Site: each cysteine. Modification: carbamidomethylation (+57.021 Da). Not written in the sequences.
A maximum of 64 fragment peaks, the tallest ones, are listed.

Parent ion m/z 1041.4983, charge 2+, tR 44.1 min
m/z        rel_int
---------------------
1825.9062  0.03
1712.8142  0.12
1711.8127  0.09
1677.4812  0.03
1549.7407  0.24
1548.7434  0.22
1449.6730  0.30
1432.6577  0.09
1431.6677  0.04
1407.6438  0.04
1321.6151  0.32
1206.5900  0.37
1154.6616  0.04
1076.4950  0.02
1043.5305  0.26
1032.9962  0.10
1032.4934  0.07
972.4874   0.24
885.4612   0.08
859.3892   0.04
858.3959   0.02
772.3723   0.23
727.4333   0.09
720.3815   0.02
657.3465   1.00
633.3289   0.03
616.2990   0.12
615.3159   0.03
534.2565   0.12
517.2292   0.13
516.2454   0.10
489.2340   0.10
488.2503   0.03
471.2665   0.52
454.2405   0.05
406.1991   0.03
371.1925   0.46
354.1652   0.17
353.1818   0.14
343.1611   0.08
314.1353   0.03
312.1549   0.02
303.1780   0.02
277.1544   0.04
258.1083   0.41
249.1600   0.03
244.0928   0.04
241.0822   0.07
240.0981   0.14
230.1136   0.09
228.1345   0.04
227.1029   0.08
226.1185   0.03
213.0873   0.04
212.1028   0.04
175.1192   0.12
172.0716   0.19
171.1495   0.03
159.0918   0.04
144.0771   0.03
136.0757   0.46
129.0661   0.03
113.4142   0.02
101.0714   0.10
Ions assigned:
| m/z | ion |
|---|---|
| 175.1192 | y1 +R |
| 303.1780 | y2 +Q |
| 471.2665 | y4 +PA |
| 657.3465 | y5 +W |
| 772.3723 | y6 +D |
| 885.4612 | y7 +I |
| 972.4874 | y8 +S |
| 1043.5305 | y9 +A |
| 1206.5900 | y10 +Y |
| 1321.6151 | y11 +D |
| 1449.6730 | y12 +Q |
| 1548.7434 | y13 +V |
| 1711.8127 | y14 +Y |
| 258.1083 | b2 +QE |
| 371.1925 | b3 +L |
| 534.2565 | b4 +Y |
| 633.3289 | b5 +V |
| 454.2405 | y4-NH3 |
| 1431.6677 | y12-H2O |
| 1432.6577 | y12-NH3 |
| 240.0981 | b2-H2O |
| 241.0822 | b2-NH3 |
| 353.1818 | b3-H2O |
| 354.1652 | b3-NH3 |
| 516.2454 | b4-H2O |
| 517.2292 | b4-NH3 |
| 615.3159 | b5-H2O |
| 616.2990 | b5-NH3 |
| 858.3959 | b7-H2O |
| 859.3892 | b7-NH3 |
| 1407.6438 | b12-H2O |
| 101.0714 | a1 |
| 230.1136 | a2 |
| 1032.4934 | prec-H2O(2+) |
| 1032.9962 | prec-NH3(2+) |
| 228.1345 | internal VQ |
| 244.0928 | internal QD |
| 249.1600 | internal LY-CO |
| 277.1544 | internal LY |
| 343.1611 | internal VQD |
| 406.1991 | internal ELY |
| 136.0757 | immonium Y |
| 159.0918 | immonium W |
| 1549.7407 | y13 isotope |
| 1712.8142 | y14 isotope |
First choice: QELYVQDYASIDWPAQR
ID confidence: 99%
Chemical formula: C94H136N24O30 | Error: -1.6 ppm | Explained intensity: 89% | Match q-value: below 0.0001 | Protein match: Lanosterol synthase (Lss, Q8BLN5) | Neutral mass: 2080.982 Da | Order not shown by the fragments: Q1-E2, P14-A15

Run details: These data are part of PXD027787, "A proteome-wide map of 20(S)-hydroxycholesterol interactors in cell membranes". The sample comes from Mus musculus. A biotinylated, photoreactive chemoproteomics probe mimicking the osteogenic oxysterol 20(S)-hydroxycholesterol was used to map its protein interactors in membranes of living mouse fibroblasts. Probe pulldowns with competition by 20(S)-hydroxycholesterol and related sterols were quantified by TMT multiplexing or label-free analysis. The sample was digested using trypsin. The peptide ions were fragmented by HCD.